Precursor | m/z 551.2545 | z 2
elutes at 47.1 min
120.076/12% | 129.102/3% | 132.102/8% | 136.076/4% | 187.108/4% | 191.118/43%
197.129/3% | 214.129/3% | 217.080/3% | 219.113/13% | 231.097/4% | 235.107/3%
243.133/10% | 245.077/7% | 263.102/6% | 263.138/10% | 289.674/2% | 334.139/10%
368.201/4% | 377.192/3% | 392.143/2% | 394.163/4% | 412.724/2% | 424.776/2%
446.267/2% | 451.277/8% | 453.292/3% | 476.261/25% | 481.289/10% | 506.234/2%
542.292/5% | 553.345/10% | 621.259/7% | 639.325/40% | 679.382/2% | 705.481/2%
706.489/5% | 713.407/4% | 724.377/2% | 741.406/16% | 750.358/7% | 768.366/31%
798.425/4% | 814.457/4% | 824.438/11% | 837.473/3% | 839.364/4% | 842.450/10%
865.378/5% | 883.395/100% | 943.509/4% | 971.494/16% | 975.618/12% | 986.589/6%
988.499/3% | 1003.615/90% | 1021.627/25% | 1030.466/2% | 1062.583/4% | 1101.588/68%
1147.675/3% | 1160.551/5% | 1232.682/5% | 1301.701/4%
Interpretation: AFDEYGRPF
Conf.: 99%
Precursor error: +1.6 ppm
Intensity explained: 44%
Bonds covered: 6 of 8
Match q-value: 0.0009
Taxon: Homo sapiens
Observed mass: 1100.494 Da
Assignments:
imm. Y	136.076
a2+	191.118
GR internal	214.129
DE-CO internal	217.080
b2+	219.113
FD-CO internal	235.107
DE internal	245.077
FD internal	263.102
y2+	263.138
b3+	334.139
YGR internal	377.192
FDE internal	392.143
y4+	476.261
EYGR internal	506.234
y5+	639.325
y6-H2O+	750.358
y6+	768.366
b7+	839.364
y7-H2O+	865.378
y7+	883.395
y8+	1030.466
Probable co-eluting peptide: NPRIPYTEL (2+), giving y1+ 132.102, b3+ 368.201, b4+ 481.289, b6+ 741.406, b7+ 842.450, b8+ 971.494

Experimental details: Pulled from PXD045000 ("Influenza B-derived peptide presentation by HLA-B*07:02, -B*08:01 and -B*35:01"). Sample origin: Homo sapiens. Cryomilled cell lysis, HLA-I immunoaffinity purification with W6/32, acid elution, RP-HPLC fractionation pooled into 9 pools, iRT peptides spiked; DDA LC-MS/MS on Q Exactive Plus. Sample details: strain: C1R.B*07:02; material: B-lymphoblastoid cells; genotype: transfected with HLA-B*07:02; treatment: uninfected; extract: HLA class I peptides immunopurified with W6/32 antibody; fraction: pool 8. The spectra come from peptides that were not subjected to protease digestion.